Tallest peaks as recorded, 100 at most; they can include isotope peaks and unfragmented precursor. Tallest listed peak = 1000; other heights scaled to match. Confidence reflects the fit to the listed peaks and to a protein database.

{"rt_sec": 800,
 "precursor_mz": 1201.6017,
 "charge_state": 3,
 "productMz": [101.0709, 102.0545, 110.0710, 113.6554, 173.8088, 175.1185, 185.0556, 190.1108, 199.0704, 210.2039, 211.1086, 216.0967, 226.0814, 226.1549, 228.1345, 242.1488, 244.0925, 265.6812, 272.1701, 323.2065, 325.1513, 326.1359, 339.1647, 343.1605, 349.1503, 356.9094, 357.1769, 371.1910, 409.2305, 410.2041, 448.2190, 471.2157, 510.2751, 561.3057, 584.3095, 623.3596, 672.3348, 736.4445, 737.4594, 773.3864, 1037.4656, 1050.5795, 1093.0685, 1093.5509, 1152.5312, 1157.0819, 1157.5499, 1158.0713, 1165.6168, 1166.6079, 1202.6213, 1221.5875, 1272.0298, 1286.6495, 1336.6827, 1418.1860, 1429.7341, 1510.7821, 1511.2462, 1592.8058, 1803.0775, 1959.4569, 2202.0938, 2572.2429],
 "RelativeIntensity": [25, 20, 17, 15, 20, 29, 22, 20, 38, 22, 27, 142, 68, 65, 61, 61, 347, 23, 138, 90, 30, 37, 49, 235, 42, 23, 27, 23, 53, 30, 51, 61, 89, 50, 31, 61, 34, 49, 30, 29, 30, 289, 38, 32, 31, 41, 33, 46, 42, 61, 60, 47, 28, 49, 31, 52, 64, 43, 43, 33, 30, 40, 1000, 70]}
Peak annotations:
175.1185  y1
272.1701  y2
409.2305  y3
510.2751  y4
623.3596  y5
736.4445  y6
1050.5795  y8
1165.6168  y9
1429.7341  y11
1592.8058  y12
2202.0938  y18
2572.2429  y21
1286.6495  y21²⁺
244.0925  b2
343.1605  b3
471.2157  b4
584.3095  b5
1157.0819  y19-H2O²⁺
1157.5499  y19-NH3²⁺
1221.5875  y20-NH3²⁺
226.0814  b2-H2O
325.1513  b3-H2O
326.1359  b3-NH3
216.0967  a2
226.1549  int PK
228.1345  int VQ
242.1488  int QL
323.2065  int PPK
339.1647  int EVQ-H2O
349.1503  int NAY
357.1769  int EVQ
371.1910  int LQE
448.2190  int NAYV
101.0709  immonium Q
102.0545  immonium E
110.0710  immonium H
ID: NEVQLNAYVLQEPPKGETYTYDWQLITHPR [high]
Calculated mass: 3601.7841 Da
Share of listed intensity explained: 79%
Observed mass: 3601.783 Da
Residues the ladder does not order: N1-E2, N6-V9, L10-E12, P13-T18, T20-Y21, W23-Q24

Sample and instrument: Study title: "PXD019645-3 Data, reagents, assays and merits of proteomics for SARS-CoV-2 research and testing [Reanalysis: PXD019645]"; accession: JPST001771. Recorded for this sample: material: cells. Proteolysis: trypsin. Which instrument? Orbitrap Fusion Lumos.